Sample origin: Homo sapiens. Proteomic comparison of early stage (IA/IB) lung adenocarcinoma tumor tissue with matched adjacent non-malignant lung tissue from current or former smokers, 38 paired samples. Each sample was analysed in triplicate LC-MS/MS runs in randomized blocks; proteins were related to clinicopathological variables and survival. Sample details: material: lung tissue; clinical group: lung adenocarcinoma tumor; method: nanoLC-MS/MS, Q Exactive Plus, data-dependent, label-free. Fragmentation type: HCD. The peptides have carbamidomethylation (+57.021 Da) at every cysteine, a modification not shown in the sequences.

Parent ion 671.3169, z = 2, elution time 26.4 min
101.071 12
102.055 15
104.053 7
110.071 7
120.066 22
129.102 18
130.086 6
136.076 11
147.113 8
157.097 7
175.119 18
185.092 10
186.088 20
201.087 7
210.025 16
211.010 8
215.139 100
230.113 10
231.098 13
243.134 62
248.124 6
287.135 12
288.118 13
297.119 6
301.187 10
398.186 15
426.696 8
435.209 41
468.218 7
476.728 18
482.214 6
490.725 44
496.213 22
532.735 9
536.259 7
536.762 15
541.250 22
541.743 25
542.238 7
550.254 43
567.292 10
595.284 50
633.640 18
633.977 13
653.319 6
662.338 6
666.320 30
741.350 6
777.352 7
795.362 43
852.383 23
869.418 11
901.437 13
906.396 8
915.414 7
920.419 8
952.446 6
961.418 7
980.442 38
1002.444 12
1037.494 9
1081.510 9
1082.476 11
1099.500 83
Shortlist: {"IEPSSSHVAEGQT": "firm, 99%"}
PTMs: none
Calculated monoisotopic mass: 1340.6208 Da
Error: -1.2 ppm
Intensity explained: 53%
Bond coverage: 7 of 12
From protein: Basement membrane-specific heparan sulfate proteoglycan core protein (HSPG2, P98160)
Organism: Homo sapiens
Fragment matches: 120.066 [y1] | 248.124 [y2] | 741.350 [y7] | 915.414 [y9] | 1002.444 [y10] | 1099.500 [y11] | 550.254 [y11^2] | 243.134 [b2] | 1037.494 [b10] | 102.055 [y1-H2O] | 230.113 [y2-H2O] | 231.098 [y2-NH3] | 287.135 [y3-H2O] | 288.118 [y3-NH3] | 1082.476 [y11-NH3] | 541.250 [y11-H2O^2] | 541.743 [y11-NH3^2] | 215.139 [a2] | 157.097 [int. PS-CO] | 185.092 [int. PS] | 186.088 [int. GQ] | 201.087 [int. AE] | 496.213 [int. PSSSH] | 595.284 [int. PSSSHV] | 101.071 [imm(Q)] | 110.071 [imm(H)]